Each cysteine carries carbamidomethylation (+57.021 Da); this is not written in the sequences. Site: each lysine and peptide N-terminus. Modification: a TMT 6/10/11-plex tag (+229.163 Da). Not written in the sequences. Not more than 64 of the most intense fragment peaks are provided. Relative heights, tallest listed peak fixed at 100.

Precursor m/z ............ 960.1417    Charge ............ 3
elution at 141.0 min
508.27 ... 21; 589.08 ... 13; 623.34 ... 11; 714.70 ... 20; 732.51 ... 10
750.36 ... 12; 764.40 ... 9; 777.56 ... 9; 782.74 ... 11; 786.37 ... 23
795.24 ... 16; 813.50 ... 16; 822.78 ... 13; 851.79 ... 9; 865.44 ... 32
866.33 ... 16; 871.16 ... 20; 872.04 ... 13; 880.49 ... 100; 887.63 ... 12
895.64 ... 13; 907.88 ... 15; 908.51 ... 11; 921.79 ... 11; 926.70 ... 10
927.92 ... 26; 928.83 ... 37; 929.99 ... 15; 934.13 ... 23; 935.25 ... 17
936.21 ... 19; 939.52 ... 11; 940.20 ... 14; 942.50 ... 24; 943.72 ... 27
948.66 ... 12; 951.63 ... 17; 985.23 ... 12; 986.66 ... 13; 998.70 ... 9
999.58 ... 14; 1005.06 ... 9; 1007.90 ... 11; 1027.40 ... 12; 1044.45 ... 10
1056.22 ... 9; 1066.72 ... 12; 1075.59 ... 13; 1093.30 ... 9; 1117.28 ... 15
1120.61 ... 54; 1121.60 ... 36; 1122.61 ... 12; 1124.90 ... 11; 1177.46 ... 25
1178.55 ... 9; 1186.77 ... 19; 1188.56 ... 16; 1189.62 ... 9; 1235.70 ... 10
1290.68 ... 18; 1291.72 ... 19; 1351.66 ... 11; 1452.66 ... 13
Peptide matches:
- EIYDDLQALHTDDPLTWDYVAR, 99%
Elemental formula: C127[13C]4H193N30[15N]O42 | Theoretical neutral mass: 2877.4024 Da | Bonds covered: 9 of 21 | Order taken from the database: E1-D4, L6-L9, H10-D12, T16-W17, Y19-R22
Peak annotations:
508.27 ... 21 "y4"; 589.08 ... 13 "none"; 623.34 ... 11 "y5"; 714.70 ... 20 "none"; 732.51 ... 10 "none"
750.36 ... 12 "b4"; 764.40 ... 9 "none"; 777.56 ... 9 "none"; 782.74 ... 11 "none"; 786.37 ... 23 "none"
795.24 ... 16 "none"; 813.50 ... 16 "none"; 822.78 ... 13 "none"; 851.79 ... 9 "none"; 865.44 ... 32 "b5"
866.33 ... 16 "b5 isotope"; 871.16 ... 20 "none"; 872.04 ... 13 "none"; 880.49 ... 100 "none"; 887.63 ... 12 "none"
895.64 ... 13 "none"; 907.88 ... 15 "none"; 908.51 ... 11 "none"; 921.79 ... 11 "none"; 926.70 ... 10 "none"
927.92 ... 26 "none"; 928.83 ... 37 "b14^2"; 929.99 ... 15 "none"; 934.13 ... 23 "none"; 935.25 ... 17 "none"
936.21 ... 19 "none"; 939.52 ... 11 "none"; 940.20 ... 14 "none"; 942.50 ... 24 "none"; 943.72 ... 27 "none"
948.66 ... 12 "none"; 951.63 ... 17 "none"; 985.23 ... 12 "b15^2"; 986.66 ... 13 "none"; 998.70 ... 9 "none"
999.58 ... 14 "none"; 1005.06 ... 9 "none"; 1007.90 ... 11 "none"; 1027.40 ... 12 "none"; 1044.45 ... 10 "none"
1056.22 ... 9 "none"; 1066.72 ... 12 "none"; 1075.59 ... 13 "none"; 1093.30 ... 9 "none"; 1117.28 ... 15 "none"
1120.61 ... 54 "y9"; 1121.60 ... 36 "y9 isotope"; 1122.61 ... 12 "none"; 1124.90 ... 11 "none"; 1177.46 ... 25 "none"
1178.55 ... 9 "none"; 1186.77 ... 19 "none"; 1188.56 ... 16 "none"; 1189.62 ... 9 "none"; 1235.70 ... 10 "y10"
1290.68 ... 18 "b9"; 1291.72 ... 19 "none"; 1351.66 ... 11 "none"; 1452.66 ... 13 "none"

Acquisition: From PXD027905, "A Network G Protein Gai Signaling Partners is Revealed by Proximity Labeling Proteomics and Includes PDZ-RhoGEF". The sample derives from Homo sapiens. enzyme=trypsin. Spectra were recorded on Orbitrap Fusion using CID fragmentation. Fragment m/z values are accurate only to about 0.5.